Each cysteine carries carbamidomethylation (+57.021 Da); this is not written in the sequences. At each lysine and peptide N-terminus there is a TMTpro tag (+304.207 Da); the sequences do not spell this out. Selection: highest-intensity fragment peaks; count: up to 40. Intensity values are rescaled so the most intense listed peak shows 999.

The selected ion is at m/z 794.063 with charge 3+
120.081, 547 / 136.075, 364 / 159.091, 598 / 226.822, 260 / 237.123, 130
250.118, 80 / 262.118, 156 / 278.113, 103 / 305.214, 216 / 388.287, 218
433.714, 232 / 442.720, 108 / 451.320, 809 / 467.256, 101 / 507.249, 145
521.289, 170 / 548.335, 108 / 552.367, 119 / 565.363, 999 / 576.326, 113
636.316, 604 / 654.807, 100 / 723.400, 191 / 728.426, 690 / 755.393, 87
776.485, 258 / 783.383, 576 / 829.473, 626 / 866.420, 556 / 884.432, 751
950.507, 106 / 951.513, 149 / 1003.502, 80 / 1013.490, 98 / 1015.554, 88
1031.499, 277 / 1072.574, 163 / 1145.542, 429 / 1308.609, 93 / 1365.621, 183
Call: TDDFTFNYGWTYNK, high
Mods: only the fixed ones
Elemental formula: C99[13C]14H156N20[15N]4O32
Intensity explained: 81%
Cleavages seen: 12 of 13
Order taken from the database: T1-D2
Identified fragments: [(120.081, "immonium F"), (136.075, "immonium Y"), (159.091, "immonium W"), (250.118, "internal NY-CO"), (262.118, "internal FN"), (278.113, "internal NY"), (305.214, "whole tag"), (451.320, "y1"), (521.289, "b2"), (548.335, "y2-NH3"), (565.363, "y2"), (636.316, "b3"), (728.426, "y3"), (755.393, "a4"), (783.383, "b4"), (829.473, "y4"), (866.420, "b5-H2O"), (884.432, "b5"), (1003.502, "a6"), (1013.490, "b6-H2O"), (1015.554, "y5"), (1031.499, "b6"), (1072.574, "y6"), (1145.542, "b7"), (1308.609, "b8"), (1365.621, "b9")]

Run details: Enzymatic digestion was performed using trypsin. Instrument = Orbitrap Fusion Lumos.